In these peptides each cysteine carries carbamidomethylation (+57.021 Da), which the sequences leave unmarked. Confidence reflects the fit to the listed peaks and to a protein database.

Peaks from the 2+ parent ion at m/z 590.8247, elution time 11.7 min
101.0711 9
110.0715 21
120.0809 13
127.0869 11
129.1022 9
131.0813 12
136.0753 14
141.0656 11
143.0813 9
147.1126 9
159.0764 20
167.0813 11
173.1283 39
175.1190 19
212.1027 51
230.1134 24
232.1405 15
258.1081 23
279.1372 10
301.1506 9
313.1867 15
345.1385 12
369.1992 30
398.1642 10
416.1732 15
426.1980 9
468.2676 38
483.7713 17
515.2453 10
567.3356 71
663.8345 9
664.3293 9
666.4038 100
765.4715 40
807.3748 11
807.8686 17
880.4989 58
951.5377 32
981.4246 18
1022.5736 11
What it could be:
1) ASAADVVVVHGR, secure
Molecular formula: C50H85N17O16
Explained intensity: 74%
Protein: 3-ketoacyl-CoA thiolase, peroxisomal (ACAA1, P09110)
Taxon: Homo sapiens
Assigned peaks: 110.0715: imm H | 131.0813: a2 | 141.0656: b2-H2O | 143.0813: internal AA | 159.0764: b2 | 175.1190: y1 | 212.1027: b3-H2O | 230.1134: b3 | 232.1405: y2 | 258.1081: internal AAD | 301.1506: b4 | 345.1385: internal SAAD | 369.1992: y3 | 398.1642: b5-H2O | 416.1732: b5 | 468.2676: y4 | 515.2453: b6 | 567.3356: y5 | 666.4038: y6 | 765.4715: y7 | 880.4989: y8 | 951.5377: y9 | 1022.5736: y10

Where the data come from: The sample was taken from Homo sapiens. The sample: method: Q Exactive, LC-MS/MS. The peptide ions were fragmented by HCD.